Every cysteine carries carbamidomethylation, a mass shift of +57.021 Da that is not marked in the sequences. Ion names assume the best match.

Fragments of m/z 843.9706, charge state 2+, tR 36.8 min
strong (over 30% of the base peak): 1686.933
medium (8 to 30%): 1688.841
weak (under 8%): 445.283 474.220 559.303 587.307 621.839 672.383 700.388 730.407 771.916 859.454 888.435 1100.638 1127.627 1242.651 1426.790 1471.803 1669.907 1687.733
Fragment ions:
m/z 445.283: y4
m/z 730.407: y7 +AVD
m/z 859.454: y8 +E
m/z 1100.638: y10 +LK
m/z 1471.803: y13 +EEL
m/z 474.220: b4
m/z 587.307: b5 +L
m/z 700.388: b6 +L
m/z 1127.627: b10
m/z 1242.651: b11 +D
m/z 621.839: b11^2
m/z 1426.790: b13 +IA
m/z 1686.933: precursor
Peptide: SKEELLKEAVDIANK, probability 90%
Modified residues: none | Chemical formula: C73H127N19O26 | Theoretical neutral mass: 1685.9200 Da | Precursor mass error: +4.0 ppm | Intensity explained: 84% | Backbone bonds with an ion: 9 of 14 | From protein: Periplasmic beta-glucosidase (bglX, A0A3M7L6Z4) | Observed mass: 1685.927 Da

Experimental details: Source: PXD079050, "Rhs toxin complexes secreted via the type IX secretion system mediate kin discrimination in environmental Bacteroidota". Sample from Chryseobacterium nematophagum. Enzymatic digestion was performed using trypsin. For these measurements the instrument was timsTOF HT.